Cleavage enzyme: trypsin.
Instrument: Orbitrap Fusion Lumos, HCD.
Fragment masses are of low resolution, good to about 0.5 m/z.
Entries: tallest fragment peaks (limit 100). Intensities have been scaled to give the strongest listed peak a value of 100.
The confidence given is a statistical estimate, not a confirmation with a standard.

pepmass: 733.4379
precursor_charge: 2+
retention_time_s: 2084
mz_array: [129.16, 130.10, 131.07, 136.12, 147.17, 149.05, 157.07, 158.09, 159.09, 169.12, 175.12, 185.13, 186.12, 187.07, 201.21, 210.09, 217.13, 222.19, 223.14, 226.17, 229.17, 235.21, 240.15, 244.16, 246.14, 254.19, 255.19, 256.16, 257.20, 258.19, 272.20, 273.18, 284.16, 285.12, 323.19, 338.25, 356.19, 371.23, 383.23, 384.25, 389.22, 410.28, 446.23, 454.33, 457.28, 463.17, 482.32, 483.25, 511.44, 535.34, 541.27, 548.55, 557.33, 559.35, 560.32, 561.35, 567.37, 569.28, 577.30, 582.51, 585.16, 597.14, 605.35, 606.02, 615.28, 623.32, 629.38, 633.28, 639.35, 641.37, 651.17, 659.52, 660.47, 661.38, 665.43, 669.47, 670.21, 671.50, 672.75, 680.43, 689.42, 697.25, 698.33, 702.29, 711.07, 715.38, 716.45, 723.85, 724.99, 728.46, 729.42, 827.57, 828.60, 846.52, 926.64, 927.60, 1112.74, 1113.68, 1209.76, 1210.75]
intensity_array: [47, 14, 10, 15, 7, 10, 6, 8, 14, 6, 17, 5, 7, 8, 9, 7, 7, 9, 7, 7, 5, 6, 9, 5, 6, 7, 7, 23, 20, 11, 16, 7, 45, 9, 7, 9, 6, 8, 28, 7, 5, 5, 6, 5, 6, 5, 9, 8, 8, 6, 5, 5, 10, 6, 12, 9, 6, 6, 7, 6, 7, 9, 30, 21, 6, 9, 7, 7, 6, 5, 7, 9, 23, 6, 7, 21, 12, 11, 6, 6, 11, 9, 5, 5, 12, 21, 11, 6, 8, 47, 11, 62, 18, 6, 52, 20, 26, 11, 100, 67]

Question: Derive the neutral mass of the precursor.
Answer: 1464.861 Da, the result of (m/z minus 1.00728) times 2.

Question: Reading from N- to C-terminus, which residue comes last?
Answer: That is arginine (R).

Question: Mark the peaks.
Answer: 175.12 (y1 +R), 272.20 (y2 +P), 371.23 (y3 +V), 557.33 (y5 +SV), 671.50 (y6 +N), 728.46 (y7 +G), 827.57 (y8 +V), 926.64 (y9 +V), 1112.74 (y10 +W), 1209.76 (y11 +P), 605.35 (y11²⁺), 669.47 (y12²⁺ +K), 639.35 (b5), 157.07 (y1-H2O), 158.09 (y1-NH3), 254.19 (y2-H2O), 255.19 (y2-NH3), 240.15 (b2-NH3), 229.17 (a2), 159.09 (imm(W)), 729.42 (y7 M+1), 828.60 (y8 M+1), 927.60 (y9 M+1), 1113.68 (y10 M+1), 1210.75 (y11 M+1)

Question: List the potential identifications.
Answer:
#1 KKPWVVGNSVVPR, very strong, 99%

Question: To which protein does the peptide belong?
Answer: Dihydrolipoamide acetyltransferase component of pyruvate dehydrogenase complex (Tb11.01.3550, Q383B2), residues 330 to 342.

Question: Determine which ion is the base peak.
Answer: m/z 1209.76 represents y11, namely the last 11 residues (PWVVGNSVVPR), charge 1+.

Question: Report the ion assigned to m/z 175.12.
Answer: Ion y1 is the peak at m/z 175.12: the last residue (R), charge 1+.